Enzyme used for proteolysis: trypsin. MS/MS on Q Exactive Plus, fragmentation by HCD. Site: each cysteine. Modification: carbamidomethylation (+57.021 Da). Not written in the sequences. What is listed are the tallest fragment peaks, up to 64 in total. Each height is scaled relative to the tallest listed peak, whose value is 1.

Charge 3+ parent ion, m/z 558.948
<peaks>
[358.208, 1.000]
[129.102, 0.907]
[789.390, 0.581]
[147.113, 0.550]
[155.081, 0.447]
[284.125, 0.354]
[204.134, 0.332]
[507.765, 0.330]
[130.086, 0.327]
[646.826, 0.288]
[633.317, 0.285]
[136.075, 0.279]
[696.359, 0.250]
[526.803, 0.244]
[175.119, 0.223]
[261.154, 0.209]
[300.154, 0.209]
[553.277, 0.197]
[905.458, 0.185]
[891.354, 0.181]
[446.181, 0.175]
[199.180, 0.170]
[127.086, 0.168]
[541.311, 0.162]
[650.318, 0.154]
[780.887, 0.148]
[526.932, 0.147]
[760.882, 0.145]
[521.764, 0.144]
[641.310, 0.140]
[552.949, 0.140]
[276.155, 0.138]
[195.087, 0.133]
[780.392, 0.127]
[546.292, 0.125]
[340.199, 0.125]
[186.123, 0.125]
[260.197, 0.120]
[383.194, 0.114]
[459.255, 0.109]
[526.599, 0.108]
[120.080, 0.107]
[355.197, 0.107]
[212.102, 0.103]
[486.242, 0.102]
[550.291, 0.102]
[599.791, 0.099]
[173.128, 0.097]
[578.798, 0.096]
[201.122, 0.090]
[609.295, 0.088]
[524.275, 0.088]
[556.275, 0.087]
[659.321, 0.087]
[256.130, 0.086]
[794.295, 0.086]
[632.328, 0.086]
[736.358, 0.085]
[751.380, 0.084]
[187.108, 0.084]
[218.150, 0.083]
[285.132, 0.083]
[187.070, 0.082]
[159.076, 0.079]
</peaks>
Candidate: PGEVHRATGHSSTPGGK, 0.99
Mods: none
Formula: C69H111N25O24
Theoretical neutral mass: 1673.8234 Da
Bonds covered: 12 of 16
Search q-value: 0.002
Stretches of unproven order: H5-G9
Ion assignments: 147.113 y1; 204.134 y2; 261.154 y3; 358.208 y4; 459.255 y5; 546.292 y6; 633.317 y7; 646.826 y13 2+; 696.359 y14 2+; 760.882 y15 2+; 789.390 y16 2+; 526.599 y16 3+; 155.081 b2; 284.125 b3; 383.194 b4; 905.458 b9; 521.764 b10 2+; 659.321 b13 2+; 736.358 b15 2+; 129.102 y1-H2O; 130.086 y1-NH3; 186.123 y2-H2O; 187.108 y2-NH3; 340.199 y4-H2O; 780.392 y16-H2O 2+; 780.887 y16-NH3 2+; 556.275 b11-H2O 2+; 599.791 b12-H2O 2+; 650.318 b13-H2O 2+; 127.086 a2; 256.130 a3; 355.197 a4; 552.949 parent-H2O 3+; 553.277 parent-NH3 3+; 159.076 int TG; 187.070 int GE; 195.087 int GH; 212.102 int PGG; 526.932 y16 3+ isotope